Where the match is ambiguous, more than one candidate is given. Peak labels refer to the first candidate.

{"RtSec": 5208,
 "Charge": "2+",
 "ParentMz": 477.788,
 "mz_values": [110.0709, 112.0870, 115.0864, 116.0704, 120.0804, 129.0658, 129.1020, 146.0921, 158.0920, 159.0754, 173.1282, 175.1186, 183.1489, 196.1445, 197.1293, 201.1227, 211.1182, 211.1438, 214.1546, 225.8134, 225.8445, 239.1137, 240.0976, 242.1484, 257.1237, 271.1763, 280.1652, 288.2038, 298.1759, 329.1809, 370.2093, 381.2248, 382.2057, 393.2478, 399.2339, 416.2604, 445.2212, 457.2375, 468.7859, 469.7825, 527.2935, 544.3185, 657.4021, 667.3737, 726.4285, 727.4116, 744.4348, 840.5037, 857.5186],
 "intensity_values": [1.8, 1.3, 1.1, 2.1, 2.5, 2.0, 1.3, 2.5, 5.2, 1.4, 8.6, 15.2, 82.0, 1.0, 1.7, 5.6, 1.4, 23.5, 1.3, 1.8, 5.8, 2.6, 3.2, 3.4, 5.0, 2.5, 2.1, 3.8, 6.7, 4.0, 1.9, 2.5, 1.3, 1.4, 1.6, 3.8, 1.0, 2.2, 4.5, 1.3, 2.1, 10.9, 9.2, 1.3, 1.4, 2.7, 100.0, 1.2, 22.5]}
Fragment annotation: y1 +R = 175.1186, y2 +I = 288.2038, y3 +Q = 416.2604, y4 +Q = 544.3185, y5 +L = 657.4021, y6 +S = 744.4348, y7 +I = 857.5186, b2 +PI = 211.1438, b3 +S = 298.1759, b6 +LQQ = 667.3737, y1-NH3 = 158.0920, y2-NH3 = 271.1763, y3-NH3 = 399.2339, y4-NH3 = 527.2935, y6-H2O = 726.4285, y6-NH3 = 727.4116, b3-H2O = 280.1652, b4-H2O = 393.2478, a2 = 183.1489, prec-H2O²⁺ = 468.7859, internal IS-CO = 173.1282, internal IS = 201.1227, internal LQ-CO = 214.1546, internal LQ = 242.1484, internal QQ = 257.1237, internal SLQ = 329.1809, internal LQQ = 370.2093, internal SLQQ = 457.2375, imm(R-NH3) = 112.0870
Proposed peptides:
1) PISLQQIR - 99%
PTMs: none | Matched intensity: 89% | Protein match: Protein polybromo-1 (PBRM1, Q86U86) | Residues: 427-434 | Organism: Homo sapiens | Order not shown by the fragments: none

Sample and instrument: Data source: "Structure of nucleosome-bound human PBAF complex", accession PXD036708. Organism(s): Homo sapiens. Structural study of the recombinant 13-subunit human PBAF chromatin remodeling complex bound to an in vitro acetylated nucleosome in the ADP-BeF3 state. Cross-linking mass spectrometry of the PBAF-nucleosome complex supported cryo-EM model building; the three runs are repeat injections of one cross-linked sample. Recorded for this sample: strain: Expi293F; material: purified recombinant PBAF complex bound to acetylated nucleosome; treatment: DSS cross-linking with ADP-BeF3. The proteins had been digested by trypsin. Instrument: Q Exactive (fragmentation by HCD).